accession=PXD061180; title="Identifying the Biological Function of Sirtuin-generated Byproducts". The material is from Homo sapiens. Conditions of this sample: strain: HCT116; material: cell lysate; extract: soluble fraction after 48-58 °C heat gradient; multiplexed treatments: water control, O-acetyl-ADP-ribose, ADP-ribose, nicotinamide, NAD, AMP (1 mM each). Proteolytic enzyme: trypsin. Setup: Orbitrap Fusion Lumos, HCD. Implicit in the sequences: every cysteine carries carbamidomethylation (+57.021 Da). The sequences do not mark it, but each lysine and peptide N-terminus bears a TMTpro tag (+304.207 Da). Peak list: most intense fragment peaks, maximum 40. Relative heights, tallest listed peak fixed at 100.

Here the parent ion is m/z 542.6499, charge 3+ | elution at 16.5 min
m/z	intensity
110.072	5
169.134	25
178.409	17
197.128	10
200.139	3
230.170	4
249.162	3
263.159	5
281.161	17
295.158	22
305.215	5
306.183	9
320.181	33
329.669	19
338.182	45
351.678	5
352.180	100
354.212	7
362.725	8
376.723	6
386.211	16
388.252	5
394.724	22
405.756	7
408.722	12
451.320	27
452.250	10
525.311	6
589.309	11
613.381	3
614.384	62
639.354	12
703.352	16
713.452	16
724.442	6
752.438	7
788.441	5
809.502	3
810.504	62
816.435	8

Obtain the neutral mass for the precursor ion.
In daltons, 1624.928, from (m/z − 1.00728) × 3.

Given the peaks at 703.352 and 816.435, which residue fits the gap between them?
They sit 113.083 apart, and that matches leucine or isoleucine (L/I) (residue mass 113.084).

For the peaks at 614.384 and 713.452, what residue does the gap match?
Gap: 99.068 | Match: valine (V) | Residue mass: 99.068

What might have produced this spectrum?
M(ox)HNIPVYK, 99%

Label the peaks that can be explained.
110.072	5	Imm-H
169.134	25	int PV-CO
178.409	17	?
197.128	10	int PV
200.139	3	?
230.170	4	?
249.162	3	?
263.159	5	?
281.161	17	?
295.158	22	b2(2+)
305.215	5	tag ion
306.183	9	?
320.181	33	?
329.669	19	?
338.182	45	?
351.678	5	?
352.180	100	b3(2+)
354.212	7	?
362.725	8	?
376.723	6	?
386.211	16	?
388.252	5	?
394.724	22	?
405.756	7	y4(2+)
408.722	12	b4(2+)
451.320	27	y1
452.250	10	b1
525.311	6	b2-CH4SO
589.309	11	b2
613.381	3	?
614.384	62	y2
639.354	12	b3-CH4SO
703.352	16	b3
713.452	16	y3
724.442	6	?
752.438	7	b4-CH4SO
788.441	5	a4
809.502	3	?
810.504	62	y4
816.435	8	b4

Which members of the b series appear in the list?
b1, b2, b3 and b4.

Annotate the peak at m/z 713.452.
m/z 713.452 is y3: the last 3 residues (VYK), charge 1+.

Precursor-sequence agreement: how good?
Since the calculated m/z is 542.6492, the error works out to +1.4 ppm.